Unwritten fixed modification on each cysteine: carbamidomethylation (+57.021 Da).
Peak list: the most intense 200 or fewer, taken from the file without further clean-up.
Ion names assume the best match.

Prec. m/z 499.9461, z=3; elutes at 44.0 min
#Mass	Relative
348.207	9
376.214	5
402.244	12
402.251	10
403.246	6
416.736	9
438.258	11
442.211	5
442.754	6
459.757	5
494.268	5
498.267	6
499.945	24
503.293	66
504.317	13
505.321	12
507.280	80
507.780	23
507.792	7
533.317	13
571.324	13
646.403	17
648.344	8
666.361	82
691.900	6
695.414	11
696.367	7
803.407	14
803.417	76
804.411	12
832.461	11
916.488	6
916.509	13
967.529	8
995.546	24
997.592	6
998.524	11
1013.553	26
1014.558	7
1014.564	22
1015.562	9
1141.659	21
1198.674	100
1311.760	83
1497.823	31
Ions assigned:
* 348.207 = b7++
* 402.244 = y4
* 403.246 = y4 M+1
* 416.736 = b8++
* 494.268 = p-NH3+++
* 498.267 = b9++
* 499.945 = p+++
* 503.293 = y5
* 507.280 = y9++
* 507.780 = y9++ M+1
* 571.324 = y10++
* 648.344 = y6-H2O
* 666.361 = y6
* 691.900 = y13++
* 695.414 = b7
* 803.417 = y7
* 832.461 = b8
* 916.509 = y8
* 995.546 = b9
* 1013.553 = y9
* 1014.558 = y9 M+1
* 1014.564 = y9 M+1
* 1015.562 = y9 M+2
* 1141.659 = y10
* 1198.674 = y11
* 1311.760 = y12
* 1497.823 = p
Candidate sequences:
* DALGKPLHYTGVAR 0.99
Modifications: none
Chemical formula: C67H108N20O19
Intensity explained: 82%
Observed mass: 1496.816 Da
Order not fixed by the main ion series: G11-R14

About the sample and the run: Proteins were digested with trypsin. Acquisition instrument: timsTOF HT.